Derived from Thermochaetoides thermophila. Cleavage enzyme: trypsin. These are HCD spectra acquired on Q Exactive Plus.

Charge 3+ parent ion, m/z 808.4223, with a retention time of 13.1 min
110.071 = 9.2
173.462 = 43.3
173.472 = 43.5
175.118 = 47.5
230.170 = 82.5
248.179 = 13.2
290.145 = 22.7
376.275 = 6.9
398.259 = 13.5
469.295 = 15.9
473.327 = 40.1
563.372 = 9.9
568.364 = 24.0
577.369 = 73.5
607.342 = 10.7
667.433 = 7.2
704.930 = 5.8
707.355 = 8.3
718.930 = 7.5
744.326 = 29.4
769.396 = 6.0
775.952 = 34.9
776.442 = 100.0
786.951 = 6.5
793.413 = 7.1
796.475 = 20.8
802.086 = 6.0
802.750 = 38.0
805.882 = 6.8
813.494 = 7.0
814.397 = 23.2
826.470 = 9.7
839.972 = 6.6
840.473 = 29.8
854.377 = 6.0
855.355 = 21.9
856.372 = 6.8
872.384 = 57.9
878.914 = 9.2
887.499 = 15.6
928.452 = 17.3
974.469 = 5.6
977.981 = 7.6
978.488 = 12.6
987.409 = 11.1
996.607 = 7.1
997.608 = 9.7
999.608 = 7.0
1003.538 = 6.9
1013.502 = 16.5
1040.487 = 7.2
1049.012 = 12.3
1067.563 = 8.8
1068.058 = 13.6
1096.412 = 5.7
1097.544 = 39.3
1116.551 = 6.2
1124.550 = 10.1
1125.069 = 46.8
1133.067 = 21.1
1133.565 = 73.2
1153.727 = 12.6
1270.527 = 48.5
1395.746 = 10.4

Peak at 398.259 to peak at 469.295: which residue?
Gap of 71.036 observed, consistent with residue mass 71.037 for alanine (A).

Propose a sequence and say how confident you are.
(tmt)-PAAVVEK(tmt)PGEDQPNNEDR
P(correct): 99%

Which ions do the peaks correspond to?
y1 (175.118) | y2 (290.145) | y6 (744.326) | y7 (872.384) | y8 (987.409) | y11 (1270.527) | y12 2+ (814.397) | y13 2+ (878.914) | y14 2+ (928.452) | y15 2+ (977.981) | y16 2+ (1013.502) | y17 2+ (1049.012) | b2 (398.259) | b3 (469.295) | b4 (568.364) | b5 (667.433) | b6 (796.475) | b7 (1153.727) | b7 2+ (577.369) | b10 2+ (718.930) | b11 2+ (776.442) | b12 2+ (840.473) | b16 2+ (1067.563) | b17 2+ (1125.069) | y7-H2O (854.377) | y7-NH3 (855.355) | y12-NH3 2+ (805.882) | b17-NH3 2+ (1116.551) | precursor-NH3 3+ (802.750) | intact tag (230.170) | y15 2+ isotope (978.488) | b16 2+ isotope (1068.058)

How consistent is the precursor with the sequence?
Expected m/z 808.4237; deviation -1.8 ppm.

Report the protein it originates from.
Phenol 2-monooxygenase-like protein (CTHT_0053520, G0SDZ2, Chaetomium thermophilum), residues 68 to 85.

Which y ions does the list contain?
y1, y2, y6, y7, y8, y11, y12, y13, y14, y15, y16 and y17.

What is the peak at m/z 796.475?
m/z 796.475 is assigned as b6, that is, the first 6 residues (PAAVVE), charge 1+.